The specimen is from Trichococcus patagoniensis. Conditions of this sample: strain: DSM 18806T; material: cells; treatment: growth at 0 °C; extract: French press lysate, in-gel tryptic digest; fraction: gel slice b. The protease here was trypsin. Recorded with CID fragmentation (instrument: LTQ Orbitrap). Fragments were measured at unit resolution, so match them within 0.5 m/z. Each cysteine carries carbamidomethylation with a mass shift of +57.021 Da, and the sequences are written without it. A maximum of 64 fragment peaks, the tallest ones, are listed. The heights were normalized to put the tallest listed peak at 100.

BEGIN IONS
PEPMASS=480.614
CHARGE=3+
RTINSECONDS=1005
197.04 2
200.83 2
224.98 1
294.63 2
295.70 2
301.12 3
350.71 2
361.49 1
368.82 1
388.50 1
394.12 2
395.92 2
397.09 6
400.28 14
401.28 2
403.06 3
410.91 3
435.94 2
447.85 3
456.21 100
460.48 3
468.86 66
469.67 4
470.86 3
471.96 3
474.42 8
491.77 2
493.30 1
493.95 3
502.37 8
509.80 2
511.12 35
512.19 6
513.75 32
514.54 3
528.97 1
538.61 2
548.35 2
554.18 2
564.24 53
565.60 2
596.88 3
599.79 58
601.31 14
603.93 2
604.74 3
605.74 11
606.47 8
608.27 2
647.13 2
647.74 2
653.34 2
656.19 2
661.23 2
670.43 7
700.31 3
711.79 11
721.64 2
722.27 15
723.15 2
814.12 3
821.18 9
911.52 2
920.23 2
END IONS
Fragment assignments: 403.06 [y3 +QKK]; 502.37 [y4 +V]; 601.31 [y5 +V]; 301.12 [y5(2+)]; 700.31 [y6 +V]; 350.71 [y6(2+)]; 456.21 [y8(2+) +PN]; 513.75 [y9(2+) +D]; 564.24 [y10(2+) +T]; 599.79 [y11(2+) +A]; 400.28 [y11(3+)]; 397.09 [b4-NH3]; 511.12 [b5-H2O]; 722.27 [b7-H2O]; 821.18 [b8-H2O]; 723.15 [b7-H2O isotope]
Candidate peptides:
- QLATDPNVVVQKK - confident
Explained intensity: 63%
Backbone bonds with an ion: 8 of 12
Taxon: Trichococcus patagoniensis
Residues the ladder does not order: Q1-L2, P6-N7, Q11-K13